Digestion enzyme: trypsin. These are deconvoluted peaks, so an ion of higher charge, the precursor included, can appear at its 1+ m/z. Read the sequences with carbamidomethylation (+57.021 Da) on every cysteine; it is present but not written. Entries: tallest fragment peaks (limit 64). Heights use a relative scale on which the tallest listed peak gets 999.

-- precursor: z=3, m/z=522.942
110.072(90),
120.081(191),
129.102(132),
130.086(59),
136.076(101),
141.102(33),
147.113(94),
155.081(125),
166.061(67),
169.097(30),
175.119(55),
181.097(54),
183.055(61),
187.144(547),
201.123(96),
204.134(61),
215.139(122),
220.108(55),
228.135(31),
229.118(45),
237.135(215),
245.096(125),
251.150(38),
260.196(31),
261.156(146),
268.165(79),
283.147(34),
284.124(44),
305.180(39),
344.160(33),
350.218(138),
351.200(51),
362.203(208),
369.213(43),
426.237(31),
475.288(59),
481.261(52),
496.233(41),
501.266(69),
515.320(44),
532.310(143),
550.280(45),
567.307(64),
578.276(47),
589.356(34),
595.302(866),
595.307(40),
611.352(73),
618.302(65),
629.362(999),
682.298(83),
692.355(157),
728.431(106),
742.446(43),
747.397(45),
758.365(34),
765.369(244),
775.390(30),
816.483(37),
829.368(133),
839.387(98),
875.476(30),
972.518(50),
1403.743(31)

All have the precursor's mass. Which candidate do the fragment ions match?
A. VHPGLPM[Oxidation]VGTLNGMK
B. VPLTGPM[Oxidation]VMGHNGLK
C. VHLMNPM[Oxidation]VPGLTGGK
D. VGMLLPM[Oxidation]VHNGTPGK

C, peptide VHLMNPM[Oxidation]VPGLTGGK. Matched b and y ion counts: 2 for A, 3 for B, 15 for C and 3 for D.

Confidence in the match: very strong
Identified fragments: Imm-H 110.072, y(1)-H2O 129.102, y(1)-NH3 130.086, y(1) 147.113, internal PG 155.081, internal LT-CO 187.144, y(2) 204.134, internal LT 215.139, b(2) 237.135, internal PM[Oxidation] 245.096, internal HL 251.150, y(3) 261.156, internal PGL 268.165, b(3) 350.218, y(4) 362.203, internal PGLT 369.213, internal PGLTG 426.237, y(5) 475.288, b(4) 481.261, internal HLMN 496.233, y(6) 532.310, a(5) 567.307, b(5)-NH3 578.276, b(5) 595.302, y(7)-H2O 611.352, y(7) 629.362, b(6) 692.355, y(8) 728.431, b(7)-CH4SO 775.390, b(7) 839.387, y(10) 972.518, y(14)-CH4SO 1403.743